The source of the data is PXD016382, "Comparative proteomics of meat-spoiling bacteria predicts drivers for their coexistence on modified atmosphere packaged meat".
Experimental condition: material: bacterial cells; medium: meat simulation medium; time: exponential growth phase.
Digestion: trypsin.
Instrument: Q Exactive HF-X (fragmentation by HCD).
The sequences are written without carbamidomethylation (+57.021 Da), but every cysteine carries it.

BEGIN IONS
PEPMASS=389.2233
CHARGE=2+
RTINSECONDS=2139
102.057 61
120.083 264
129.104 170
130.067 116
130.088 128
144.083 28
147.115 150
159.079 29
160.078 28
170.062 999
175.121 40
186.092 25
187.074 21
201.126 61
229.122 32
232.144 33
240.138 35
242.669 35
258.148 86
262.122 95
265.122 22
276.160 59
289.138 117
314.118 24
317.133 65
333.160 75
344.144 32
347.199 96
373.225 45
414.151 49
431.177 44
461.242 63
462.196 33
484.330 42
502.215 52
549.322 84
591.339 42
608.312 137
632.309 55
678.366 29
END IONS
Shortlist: {"VEAVFGR": "98%"}
PTMs: none
Intensity explained: 17%
Protein: RNA helicase (deaD, A0A1D2KMV1)
Location: 103-109
Observed mass: 776.432 Da
Annotated peaks: 120.08 = imm F; 549.32 = y(5); 201.13 = a(2); 102.06 = imm E; 175.12 = y(1); 232.14 = y(2); 229.12 = b(2); 678.37 = y(6)